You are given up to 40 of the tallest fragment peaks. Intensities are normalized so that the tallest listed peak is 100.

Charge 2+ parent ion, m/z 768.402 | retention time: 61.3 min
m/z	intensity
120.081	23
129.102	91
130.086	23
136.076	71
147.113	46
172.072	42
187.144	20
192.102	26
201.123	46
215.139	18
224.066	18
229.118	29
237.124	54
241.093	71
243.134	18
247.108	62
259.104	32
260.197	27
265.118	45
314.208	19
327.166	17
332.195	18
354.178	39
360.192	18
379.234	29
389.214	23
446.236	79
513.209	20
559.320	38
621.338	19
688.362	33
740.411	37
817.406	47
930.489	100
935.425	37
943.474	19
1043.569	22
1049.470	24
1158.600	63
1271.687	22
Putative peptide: YTLN(deam)ILEEIGGGQK, probability 99%
PTMs: deamidation on N4 | Molecular formula: C68H110N16O24 | Theoretical neutral mass: 1534.7879 Da | Backbone bonds with an ion: 11 of 13 | Protein: Plastin-2 (LCP1, P13796) | Protein positions: 502-515 | Organism: Homo sapiens | Residues the ladder does not order: Y1-T2, G12-Q13
Ions assigned:
- y9, 930.489
- y1-H2O, 129.102
- y5, 446.236
- Y immonium, 136.076
- y11, 1158.600
- b2-H2O, 247.108
- a2, 237.124
- y8, 817.406
- int LN(deam)-CO, 201.123
- y1, 147.113
- b2, 265.118
- int GGG, 172.072
- y6, 559.320
- y7, 688.362
- int LN(deam), 229.118
- y4, 389.214
- y1-NH3, 130.086
- y12, 1271.687
- y10, 1043.569
- int TL-CO, 187.144
- b3-H2O, 360.192
- int LE, 243.134
- y3, 332.195
- int TL, 215.139

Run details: The biological material was derived from Homo sapiens. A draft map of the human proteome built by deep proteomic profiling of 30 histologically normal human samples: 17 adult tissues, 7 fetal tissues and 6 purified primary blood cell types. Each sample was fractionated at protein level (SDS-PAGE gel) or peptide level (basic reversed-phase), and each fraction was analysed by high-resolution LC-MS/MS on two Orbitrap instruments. Experimental condition: clinical group: histologically normal; time: adult; material: monocytes; extract: basic reversed-phase peptide fractionation; method: basic reversed-phase fractionation, LTQ Orbitrap Elite; fraction: 12. Enzyme: trypsin. The experiment used HCD for fragmentation.